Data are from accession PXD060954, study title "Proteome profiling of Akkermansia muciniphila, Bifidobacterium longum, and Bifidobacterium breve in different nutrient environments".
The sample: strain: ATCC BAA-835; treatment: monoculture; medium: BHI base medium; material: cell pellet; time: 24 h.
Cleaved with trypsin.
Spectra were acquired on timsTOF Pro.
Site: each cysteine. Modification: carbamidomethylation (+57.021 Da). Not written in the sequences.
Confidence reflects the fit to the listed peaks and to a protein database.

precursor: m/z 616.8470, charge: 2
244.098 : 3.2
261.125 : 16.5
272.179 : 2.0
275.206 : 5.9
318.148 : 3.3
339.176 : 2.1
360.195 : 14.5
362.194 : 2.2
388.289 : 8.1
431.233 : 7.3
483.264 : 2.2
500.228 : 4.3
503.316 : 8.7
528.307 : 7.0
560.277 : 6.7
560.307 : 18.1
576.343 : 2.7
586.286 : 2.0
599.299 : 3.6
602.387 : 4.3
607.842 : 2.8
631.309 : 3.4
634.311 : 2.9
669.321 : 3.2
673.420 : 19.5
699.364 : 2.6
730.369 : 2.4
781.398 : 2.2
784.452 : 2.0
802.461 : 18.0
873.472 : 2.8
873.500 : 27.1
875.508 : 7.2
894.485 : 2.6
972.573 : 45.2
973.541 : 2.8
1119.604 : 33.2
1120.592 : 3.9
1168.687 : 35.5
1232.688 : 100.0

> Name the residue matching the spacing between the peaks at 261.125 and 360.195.
The peaks are 99.070 apart, matching valine (V) with residue mass 99.068.

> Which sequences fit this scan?
  IM[Oxidation]VAEAVDLKK (confidence 0.99)

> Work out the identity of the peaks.
275.206 (y2), 388.289 (y3), 503.316 (y4), 602.387 (y5), 673.420 (y6), 802.461 (y7), 873.500 (y8), 972.573 (y9), 1119.604 (y10), 560.307 (y10^2+), 261.125 (b2), 360.195 (b3), 431.233 (b4), 560.277 (b5), 631.309 (b6), 730.369 (b7), 784.452 (y7-18), 528.307 (y10-64^2+), 894.485 (b9-64), 607.842 (p-18^2+), 1232.688 (p), 318.148 (internal M[Oxidation]VA)

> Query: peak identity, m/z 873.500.
The signal at m/z 873.500 is annotated y8: the last 8 residues (AEAVDLKK), charge 1+.

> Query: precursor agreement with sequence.
The calculated value is m/z 616.8496, and the resulting error is -4.2 ppm.

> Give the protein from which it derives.
Succinate--CoA ligase [ADP-forming] subunit beta (sucC, B2UMH5), residues 103 to 113.

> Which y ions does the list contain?
y2, y3, y4, y5, y6, y7, y8, y9 and y10.